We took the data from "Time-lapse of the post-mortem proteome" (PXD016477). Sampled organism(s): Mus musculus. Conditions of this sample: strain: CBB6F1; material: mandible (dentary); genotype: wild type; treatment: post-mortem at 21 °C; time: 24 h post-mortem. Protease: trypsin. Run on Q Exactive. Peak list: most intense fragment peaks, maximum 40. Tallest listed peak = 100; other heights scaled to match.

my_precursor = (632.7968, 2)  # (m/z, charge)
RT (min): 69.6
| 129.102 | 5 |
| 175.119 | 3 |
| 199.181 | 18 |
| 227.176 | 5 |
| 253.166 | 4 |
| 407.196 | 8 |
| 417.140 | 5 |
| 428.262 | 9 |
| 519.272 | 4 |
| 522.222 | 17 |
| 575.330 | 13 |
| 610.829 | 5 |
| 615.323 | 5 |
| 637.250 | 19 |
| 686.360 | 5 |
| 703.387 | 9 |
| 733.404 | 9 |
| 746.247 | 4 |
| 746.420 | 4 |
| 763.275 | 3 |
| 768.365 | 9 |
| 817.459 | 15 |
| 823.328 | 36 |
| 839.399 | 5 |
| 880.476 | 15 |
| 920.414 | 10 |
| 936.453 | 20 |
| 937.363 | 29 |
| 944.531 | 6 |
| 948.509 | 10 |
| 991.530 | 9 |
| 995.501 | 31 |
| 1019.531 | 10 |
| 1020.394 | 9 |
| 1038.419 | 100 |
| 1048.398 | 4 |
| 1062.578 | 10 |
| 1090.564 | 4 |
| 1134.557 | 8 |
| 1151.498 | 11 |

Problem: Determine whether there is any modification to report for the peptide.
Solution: No modifications to list.

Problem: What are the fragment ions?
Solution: 407.196 (y3 +MEK) | 522.222 (y4 +D) | 637.250 (y5 +D) | 823.328 (y6 +W) | 937.363 (y7 +N) | 1038.419 (y8 +T) | 1151.498 (y9 +I) | 227.176 (b2 +II) | 129.102 (y1-H2O) | 199.181 (a2) | 417.140 (WDD internal)

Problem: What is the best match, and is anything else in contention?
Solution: IITNWDDMEK (confidence 99%)

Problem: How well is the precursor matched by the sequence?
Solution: The calculated value is m/z 632.7975, and the resulting error is -1.2 ppm.

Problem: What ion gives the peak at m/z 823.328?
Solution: What appears at m/z 823.328 is y6, namely the last 6 residues (WDDMEK), charge 1+.